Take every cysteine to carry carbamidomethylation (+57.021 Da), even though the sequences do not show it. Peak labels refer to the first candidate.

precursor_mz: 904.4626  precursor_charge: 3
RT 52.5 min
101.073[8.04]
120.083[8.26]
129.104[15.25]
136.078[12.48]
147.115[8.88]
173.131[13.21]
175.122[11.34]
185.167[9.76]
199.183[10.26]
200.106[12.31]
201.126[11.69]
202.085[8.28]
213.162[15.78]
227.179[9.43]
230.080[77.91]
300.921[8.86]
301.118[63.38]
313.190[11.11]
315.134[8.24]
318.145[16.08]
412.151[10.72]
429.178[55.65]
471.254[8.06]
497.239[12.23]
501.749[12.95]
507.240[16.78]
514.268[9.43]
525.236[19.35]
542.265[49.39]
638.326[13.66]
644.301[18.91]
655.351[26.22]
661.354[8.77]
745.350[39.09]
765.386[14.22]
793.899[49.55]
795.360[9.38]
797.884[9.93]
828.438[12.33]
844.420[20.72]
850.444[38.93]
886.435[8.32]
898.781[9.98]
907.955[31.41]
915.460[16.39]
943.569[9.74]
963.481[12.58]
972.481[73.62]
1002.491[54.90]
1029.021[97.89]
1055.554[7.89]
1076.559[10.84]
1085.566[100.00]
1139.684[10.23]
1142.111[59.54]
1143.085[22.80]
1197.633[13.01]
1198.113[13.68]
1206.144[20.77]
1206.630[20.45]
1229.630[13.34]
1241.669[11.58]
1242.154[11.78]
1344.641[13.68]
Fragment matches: imm(Q) 101.07, internal IS-CO 173.13, y1 175.12, internal LL-CO 199.18, internal AQ 200.11, internal IS 201.13, a2 202.09, internal LL 227.18, b2 230.08, b3 301.12, internal AQL 313.19, internal DAQ 315.13, b4-NH3 412.15, b4 429.18, internal LLED 471.25, y9++ 501.75, y4 507.24, a5 514.27, b5-NH3 525.24, b5 542.27, b6-NH3 638.33, y5 644.30, b6 655.35, y6 745.35, y14++ 765.39, y15++ 793.90, y7 844.42, y16++ 850.44, precursor-NH3+++ 898.78, y17++ 907.96, y8 915.46, y18-H2O++ 963.48, y18++ 972.48, y9 1002.49, y19++ 1029.02, y20-H2O++ 1076.56, y20++ 1085.57, y21++ 1142.11, y22-NH3++ 1197.63, y22++ 1206.14, y11 1229.63, y23++ 1241.67, y12 1344.64
Peptide: NDAQLLLEDIGGKDNISAVTHCATR, probability 99%
PTMs: only the fixed ones
Elemental formula: C112H187N35O41S
Matched intensity: 82%
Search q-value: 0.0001
From protein: PTS system trehalose-specific EIIBC component (treP, A0AAW9K8C0)

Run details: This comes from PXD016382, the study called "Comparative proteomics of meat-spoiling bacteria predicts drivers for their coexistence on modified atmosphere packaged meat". Conditions of this sample: material: bacterial cells; medium: meat simulation medium; time: exponential growth phase. Digestion was done with trypsin. Note that the data were acquired on Q Exactive HF-X with HCD fragmentation.